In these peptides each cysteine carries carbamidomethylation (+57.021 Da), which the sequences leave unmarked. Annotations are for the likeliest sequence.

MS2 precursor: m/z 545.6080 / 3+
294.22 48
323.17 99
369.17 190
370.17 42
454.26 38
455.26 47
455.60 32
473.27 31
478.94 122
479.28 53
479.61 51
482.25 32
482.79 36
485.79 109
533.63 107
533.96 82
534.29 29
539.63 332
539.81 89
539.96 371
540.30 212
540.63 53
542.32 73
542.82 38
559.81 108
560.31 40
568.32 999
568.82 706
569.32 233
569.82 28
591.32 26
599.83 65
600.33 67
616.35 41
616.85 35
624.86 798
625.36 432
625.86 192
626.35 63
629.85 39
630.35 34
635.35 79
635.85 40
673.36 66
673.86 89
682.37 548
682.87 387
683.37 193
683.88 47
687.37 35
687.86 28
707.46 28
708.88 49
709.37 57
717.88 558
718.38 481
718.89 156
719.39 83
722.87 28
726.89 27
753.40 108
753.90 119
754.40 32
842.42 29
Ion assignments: [(294.22, "y2"), (369.17, "b4-H2O"), (370.17, "b4-H2O+i"), (478.94, "y12³⁺"), (482.25, "b5-H2O"), (482.79, "y7²⁺"), (568.32, "y9²⁺"), (624.86, "y10²⁺"), (682.37, "y11²⁺"), (717.88, "y12²⁺"), (753.40, "y13²⁺")]
What it could be:
#1 EAADLGNEERKQKF (99%)
Mods: none | Formula: C69H111N21O25 | Calculated mass: 1633.8060 Da | Bonds covered: 7 of 13 | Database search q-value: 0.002 | Protein: Small acidic protein (SMAP, O00193) | Position in protein: 28-41 | Organism: Homo sapiens | Measured neutral mass: 1633.802 Da | Order not shown by the fragments: G6-N7, E8-Q12, K13-F14

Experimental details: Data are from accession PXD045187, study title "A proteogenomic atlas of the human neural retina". Source organism: Homo sapiens. Sample details: material: neural retina; clinical group: healthy (no visual impairment). Peptides were generated by digestion with chymotrypsin. Instrument for these spectra: timsTOF Pro 2. The fragment scans are low resolution (about ±0.5 m/z).